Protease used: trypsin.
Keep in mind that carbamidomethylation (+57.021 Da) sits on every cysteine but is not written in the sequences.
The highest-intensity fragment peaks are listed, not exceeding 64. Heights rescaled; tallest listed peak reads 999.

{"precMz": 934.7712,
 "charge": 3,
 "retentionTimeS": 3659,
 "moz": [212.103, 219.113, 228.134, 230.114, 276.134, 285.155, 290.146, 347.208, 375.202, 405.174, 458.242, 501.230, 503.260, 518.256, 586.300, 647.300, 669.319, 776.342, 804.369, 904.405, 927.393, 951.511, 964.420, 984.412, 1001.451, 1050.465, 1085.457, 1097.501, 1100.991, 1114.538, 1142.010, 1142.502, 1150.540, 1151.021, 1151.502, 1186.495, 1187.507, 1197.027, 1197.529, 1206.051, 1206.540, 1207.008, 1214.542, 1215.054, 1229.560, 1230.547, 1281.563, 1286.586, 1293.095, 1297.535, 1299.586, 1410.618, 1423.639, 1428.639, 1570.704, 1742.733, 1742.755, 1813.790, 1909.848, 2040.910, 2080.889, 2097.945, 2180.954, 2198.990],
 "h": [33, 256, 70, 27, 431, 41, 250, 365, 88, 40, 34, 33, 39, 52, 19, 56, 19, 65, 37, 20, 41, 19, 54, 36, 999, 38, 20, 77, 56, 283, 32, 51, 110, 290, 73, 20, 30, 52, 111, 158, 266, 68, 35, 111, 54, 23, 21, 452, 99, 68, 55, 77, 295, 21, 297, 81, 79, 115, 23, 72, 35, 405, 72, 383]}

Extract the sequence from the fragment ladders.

A neutral mass of 2801.292 Da follows from the precursor at m/z 934.7712 with charge 3+.

Stepping through the y ions from the C-terminus, beginning from water plus a proton (19.018):
y2 290.146: +271.128 = tentatively D + R, order unknown
y3 405.174: +115.028 = D
y4 518.256: +113.082 = L/I
y5 647.300: +129.044 = E
y6 776.342: +129.042 = E
y7 904.405: +128.063 = Q
y8 1001.451: +97.046 = P
y9 1114.538: +113.087 = L/I
y10 1229.560: +115.022 = D
y11 1286.586: +57.026 = G
y12 1423.639: +137.053 = H
y13 1570.704: +147.065 = F
y15 1742.755: +172.051 = tentatively D + G, order unknown
y16 1813.790: +71.035 = A
y18 2040.910: +227.120 = tentatively A + R, or L/I + N, or Q + V, order unknown
y19 2097.945: +57.035 = G
y20 2198.990: +101.045 = T
Interval from the last y ion to the full peptide (MH+): 603.31 = an unassigned stretch

b ions, from the N-terminus, starting at a proton (1.007):
b2 219.113: +218.106 = tentatively A + F, order unknown
b3 276.134: +57.021 = G
b4 375.202: +99.068 = V
b5 503.260: +128.058 = Q

b 503.260 plus y 2198.990 differs from the neutral mass plus two protons by 101.06 = T

Result: [218.106]GVQTTG[227.120]A[172.051]FHGDLPQEELD[271.128], incomplete where a mass is shown. Leu and Ile weigh the same, so both are written L.

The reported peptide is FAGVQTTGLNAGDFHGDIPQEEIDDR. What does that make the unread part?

Gap 218.106 -> FA (218.106)
Gap 227.120 -> LN (227.127)
Gap 172.051 -> GD (172.048)
Gap 271.128 -> DR (271.128)
The peptide's calculated mass is 2801.289 Da.

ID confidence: firm, 99%
Interpreted peaks: 212.103 internal-QT-H2O, 219.113 b2, 228.134 internal-VQ, 230.114 internal-QT, 276.134 b3, 285.155 internal-GVQ, 290.146 y2, 347.208 a4, 375.202 b4, 405.174 y3, 501.230 y8 2+, 503.260 b5, 518.256 y4, 586.300 b6-H2O, 647.300 y5, 776.342 y6, 904.405 y7, 964.420 y17 2+, 1001.451 y8, 1097.501 y9-NH3, 1114.538 y9, 1142.010 y21-NH3 2+, 1142.502 y21-NH3 2+ iso1, 1206.051 y22-NH3 2+, 1214.542 y22 2+, 1229.560 y10, 1286.586 y11, 1423.639 y12, 1570.704 y13, 1742.755 y15, 1813.790 y16, 1909.848 y17-H2O, 2040.910 y18, 2097.945 y19, 2198.990 y20